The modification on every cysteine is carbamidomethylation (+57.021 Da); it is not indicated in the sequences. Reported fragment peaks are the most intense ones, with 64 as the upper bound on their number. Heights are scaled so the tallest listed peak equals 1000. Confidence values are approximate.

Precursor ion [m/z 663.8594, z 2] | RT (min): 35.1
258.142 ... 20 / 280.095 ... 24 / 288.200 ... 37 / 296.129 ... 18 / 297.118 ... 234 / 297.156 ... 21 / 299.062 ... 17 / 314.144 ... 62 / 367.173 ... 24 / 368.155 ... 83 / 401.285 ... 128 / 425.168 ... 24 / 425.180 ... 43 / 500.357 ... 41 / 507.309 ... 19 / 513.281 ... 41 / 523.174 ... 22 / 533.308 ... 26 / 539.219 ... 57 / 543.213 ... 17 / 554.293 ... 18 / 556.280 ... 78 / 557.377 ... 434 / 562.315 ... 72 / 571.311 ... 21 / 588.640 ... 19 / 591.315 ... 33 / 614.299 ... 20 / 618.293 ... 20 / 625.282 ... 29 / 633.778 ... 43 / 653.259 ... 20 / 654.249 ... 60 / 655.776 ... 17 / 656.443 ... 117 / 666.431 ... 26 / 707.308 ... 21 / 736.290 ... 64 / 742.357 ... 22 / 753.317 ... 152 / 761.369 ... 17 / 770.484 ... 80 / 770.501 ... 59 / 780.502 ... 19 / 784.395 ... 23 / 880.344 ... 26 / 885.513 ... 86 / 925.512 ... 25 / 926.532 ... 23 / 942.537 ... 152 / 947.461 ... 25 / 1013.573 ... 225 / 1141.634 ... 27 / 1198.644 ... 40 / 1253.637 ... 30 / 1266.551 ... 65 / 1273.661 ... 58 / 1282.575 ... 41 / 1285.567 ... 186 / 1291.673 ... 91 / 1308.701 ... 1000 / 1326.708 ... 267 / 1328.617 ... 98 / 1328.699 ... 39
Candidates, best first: {"QGQAGDNVGVLLR": 0.99}
Mods: none
Elemental formula: C55H95N19O19
Monoisotopic mass: 1325.7052 Da
Error: -0.7 ppm
Measured neutral mass: 1325.704 Da
Specificity: one end was not made by the enzyme
Peak annotations: 288.200 y2, 297.118 b3-NH3, 314.144 b3, 367.173 b4-H2O, 368.155 b4-NH3, 401.285 y3, 425.180 b5-NH3, 500.357 y4, 539.219 b6-H2O, 557.377 y5, 562.315 y11-H2O^2, 571.311 y11^2, 591.315 y12-NH3^2, 653.259 b7-H2O, 654.249 b7-NH3, 656.443 y6, 753.317 b8-NH3, 770.484 y7, 885.513 y8, 925.512 y9-NH3, 942.537 y9, 1013.573 y10, 1141.634 y11, 1198.644 y12, 1326.708 precursor

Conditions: The sample originates from Caulobacter vibrioides NA1000. Recorded for this sample: strain: NA1000; material: whole cells. The proteins underwent trypsin digestion. MS/MS acquired on timsTOF Pro.